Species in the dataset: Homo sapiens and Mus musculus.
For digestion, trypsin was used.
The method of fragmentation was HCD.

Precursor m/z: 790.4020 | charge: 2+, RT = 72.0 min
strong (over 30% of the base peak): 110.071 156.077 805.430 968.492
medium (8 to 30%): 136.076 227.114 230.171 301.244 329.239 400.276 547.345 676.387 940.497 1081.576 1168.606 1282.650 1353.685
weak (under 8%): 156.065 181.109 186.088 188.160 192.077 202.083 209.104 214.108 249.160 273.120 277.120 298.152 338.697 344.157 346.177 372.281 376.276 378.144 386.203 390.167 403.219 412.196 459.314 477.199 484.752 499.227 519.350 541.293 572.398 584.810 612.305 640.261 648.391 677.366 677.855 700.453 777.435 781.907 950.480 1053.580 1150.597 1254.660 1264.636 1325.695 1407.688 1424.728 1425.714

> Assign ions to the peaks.
110.071 -> Imm-H, 136.076 -> Imm-Y, 156.077 -> y1, 186.088 -> int(NA), 202.083 -> int(SN), 209.104 -> y2-H2O, 227.114 -> y2, 230.171 -> cleaved tag, 273.120 -> int(SNA), 277.120 -> int(FE), 298.152 -> y3, 301.244 -> a1, 329.239 -> b1, 344.157 -> int(SNAA), 372.281 -> a2, 386.203 -> int(ISNA), 400.276 -> b2, 412.196 -> y4, 477.199 -> int(AFEE), 499.227 -> y5, 519.350 -> a3, 547.345 -> b3, 612.305 -> y6, 648.391 -> a4, 676.387 -> b4, 777.435 -> a5, 805.430 -> b5, 940.497 -> a6, 950.480 -> b6-H2O, 968.492 -> b6, 1053.580 -> a7, 1081.576 -> b7, 1150.597 -> b8-H2O, 1168.606 -> b8, 1254.660 -> a9, 1264.636 -> b9-H2O, 1282.650 -> b9, 1325.695 -> a10, 1353.685 -> b10, 1407.688 -> b11-NH3, 1424.728 -> b11

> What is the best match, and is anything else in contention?
[+229.1629]-VAFEEYISNAAH
ID confidence: very high, 99%
Runners-up: none found

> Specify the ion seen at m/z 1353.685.
What appears at m/z 1353.685 is b10, namely the first 10 residues (VAFEEYISNA), charge 1+.

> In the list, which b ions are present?
b1, b2, b3, b4, b5, b6, b7, b8, b9, b10 and b11.

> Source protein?
Triple functional domain protein (Trio, Q0KL02, Mus musculus), residues 218 to 229.

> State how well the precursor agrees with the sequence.
Theoretical m/z 790.4013; mass error +0.8 ppm.